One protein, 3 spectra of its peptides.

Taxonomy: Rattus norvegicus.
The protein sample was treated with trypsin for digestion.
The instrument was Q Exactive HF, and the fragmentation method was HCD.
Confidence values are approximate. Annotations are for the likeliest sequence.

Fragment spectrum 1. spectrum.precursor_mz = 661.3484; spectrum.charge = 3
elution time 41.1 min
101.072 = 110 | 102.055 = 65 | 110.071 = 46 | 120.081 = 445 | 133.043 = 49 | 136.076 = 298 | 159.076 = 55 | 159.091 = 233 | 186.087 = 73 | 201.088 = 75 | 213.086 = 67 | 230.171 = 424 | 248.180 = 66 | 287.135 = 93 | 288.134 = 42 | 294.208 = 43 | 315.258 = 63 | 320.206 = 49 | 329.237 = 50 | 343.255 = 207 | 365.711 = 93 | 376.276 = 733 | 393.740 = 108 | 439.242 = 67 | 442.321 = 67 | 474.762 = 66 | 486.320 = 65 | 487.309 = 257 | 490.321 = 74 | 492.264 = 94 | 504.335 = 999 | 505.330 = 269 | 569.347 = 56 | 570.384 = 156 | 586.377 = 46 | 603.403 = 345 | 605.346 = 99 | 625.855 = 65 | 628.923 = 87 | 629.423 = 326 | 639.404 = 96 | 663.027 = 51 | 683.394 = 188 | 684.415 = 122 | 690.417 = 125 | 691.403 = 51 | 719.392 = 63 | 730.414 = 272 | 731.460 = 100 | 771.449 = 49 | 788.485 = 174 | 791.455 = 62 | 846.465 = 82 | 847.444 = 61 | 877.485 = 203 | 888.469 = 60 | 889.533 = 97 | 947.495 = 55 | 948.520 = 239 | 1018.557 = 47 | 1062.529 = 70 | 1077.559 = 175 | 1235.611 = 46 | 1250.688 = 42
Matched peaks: 376.276 [y1 +K[TMT6plex]] | 504.335 [y2 +Q] | 690.417 [y3 +W] | 791.455 [y4 +T] | 343.255 [b1 +[TMT6plex]-L] | 569.347 [b3 +PE] | 683.394 [b4 +N] | 846.465 [b5 +Y] | 947.495 [b6 +T] | 1062.529 [b7 +D] | 487.309 [y2-NH3] | 315.258 [a1] | 101.072 [imm Q] | 102.055 [imm E] | 136.076 [imm Y] | 159.091 [imm W] | 230.171 [cleaved tag]
Interpretation: [TMT6plex]-LPENYTDETWQK[TMT6plex]
P(correct): 99%
Alternative assignments: nothing close

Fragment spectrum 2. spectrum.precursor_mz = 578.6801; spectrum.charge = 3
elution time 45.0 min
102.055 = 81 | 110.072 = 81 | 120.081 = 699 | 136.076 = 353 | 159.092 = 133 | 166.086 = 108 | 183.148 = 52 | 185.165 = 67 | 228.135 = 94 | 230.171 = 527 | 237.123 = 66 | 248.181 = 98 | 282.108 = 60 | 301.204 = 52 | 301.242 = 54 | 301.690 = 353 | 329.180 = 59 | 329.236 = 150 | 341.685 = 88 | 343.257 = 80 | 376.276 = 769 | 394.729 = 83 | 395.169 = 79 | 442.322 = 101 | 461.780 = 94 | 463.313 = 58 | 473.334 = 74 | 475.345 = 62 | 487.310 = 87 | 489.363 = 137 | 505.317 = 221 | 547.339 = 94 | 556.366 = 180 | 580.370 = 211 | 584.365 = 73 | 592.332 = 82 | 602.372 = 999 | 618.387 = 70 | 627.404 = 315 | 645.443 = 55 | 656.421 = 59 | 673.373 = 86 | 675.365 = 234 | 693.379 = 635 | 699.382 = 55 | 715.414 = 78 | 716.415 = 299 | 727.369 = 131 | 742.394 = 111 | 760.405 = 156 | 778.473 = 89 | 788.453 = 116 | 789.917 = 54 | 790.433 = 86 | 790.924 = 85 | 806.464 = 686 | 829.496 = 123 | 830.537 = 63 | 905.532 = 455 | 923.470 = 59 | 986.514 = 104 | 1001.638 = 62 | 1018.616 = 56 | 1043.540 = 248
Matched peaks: 376.276 [y1 +K[TMT6plex]] | 505.317 [y2 +E] | 602.372 [y3 +P] | 301.690 [y3++] | 716.415 [y4 +N] | 829.496 [y5 +I] | 592.332 [b4] | 693.379 [b5 +T] | 806.464 [b6 +I] | 905.532 [b7 +V] | 1018.616 [b8 +I] | 487.310 [y2-H2O] | 584.365 [y3-H2O] | 699.382 [y4-NH3] | 675.365 [b5-H2O] | 788.453 [b6-H2O] | 228.135 [int IN] | 102.055 [imm E] | 120.081 [imm F] | 230.171 [cleaved tag]
Interpretation: [TMT6plex]-AFGSTIVINPEK[TMT6plex]
P(correct): 99%
Alternative assignments: nothing close

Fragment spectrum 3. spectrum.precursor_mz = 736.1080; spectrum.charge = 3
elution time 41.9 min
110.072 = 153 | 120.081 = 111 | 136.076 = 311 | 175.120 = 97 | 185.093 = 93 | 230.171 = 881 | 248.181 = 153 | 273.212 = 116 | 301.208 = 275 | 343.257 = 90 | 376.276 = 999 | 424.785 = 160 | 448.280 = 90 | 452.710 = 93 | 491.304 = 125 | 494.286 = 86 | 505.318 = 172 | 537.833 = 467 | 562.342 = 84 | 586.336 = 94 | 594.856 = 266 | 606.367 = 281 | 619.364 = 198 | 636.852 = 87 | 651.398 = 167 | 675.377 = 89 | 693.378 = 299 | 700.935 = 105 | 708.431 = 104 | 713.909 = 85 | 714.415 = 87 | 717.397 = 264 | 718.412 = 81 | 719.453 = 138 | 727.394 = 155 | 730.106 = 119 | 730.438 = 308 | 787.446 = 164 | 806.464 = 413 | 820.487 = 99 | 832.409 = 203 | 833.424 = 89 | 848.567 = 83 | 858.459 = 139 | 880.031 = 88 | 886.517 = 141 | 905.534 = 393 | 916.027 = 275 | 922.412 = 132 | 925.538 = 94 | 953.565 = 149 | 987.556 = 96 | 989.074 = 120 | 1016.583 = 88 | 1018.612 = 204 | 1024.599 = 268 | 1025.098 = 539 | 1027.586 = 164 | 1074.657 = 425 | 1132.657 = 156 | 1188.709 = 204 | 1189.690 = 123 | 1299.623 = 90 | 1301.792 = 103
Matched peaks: 376.276 [y1 +K[TMT6plex]] | 491.304 [y2 +D] | 848.567 [y3 +K[TMT6plex]] | 424.785 [y3++] | 1074.657 [y5 +PE] | 537.833 [y5++] | 1188.709 [y6 +N] | 594.856 [y6++] | 1301.792 [y7 +I] | 651.398 [y7++] | 700.935 [y8++ +V] | 880.031 [y12++] | 953.565 [y13++ +F] | 301.208 [b1 +[TMT6plex]-A] | 448.280 [b2 +F] | 693.378 [b5 +GST] | 806.464 [b6 +I] | 905.534 [b7 +V] | 1018.612 [b8 +I] | 1132.657 [b9 +N] | 916.027 [b13++] | 586.336 [y6-NH3++] | 675.377 [b5-H2O] | 273.212 [a1] | 730.106 [precursor-H2O+++] | 730.438 [precursor-NH3+++] | 120.081 [imm F] | 230.171 [cleaved tag]
Interpretation: [TMT6plex]-AFGSTIVINPEK[TMT6plex]DK[TMT6plex]
P(correct): 99%
Alternative assignments: nothing close

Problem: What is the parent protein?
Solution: Cullin-4B (Cul4b, A6JMK5).

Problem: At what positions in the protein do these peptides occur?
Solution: LPENYTDETWQK (266-277), AFGSTIVINPEK (558-569), AFGSTIVINPEKDK (558-571).

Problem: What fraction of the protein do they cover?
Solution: Sequence coverage: 26/971 residues, 3%.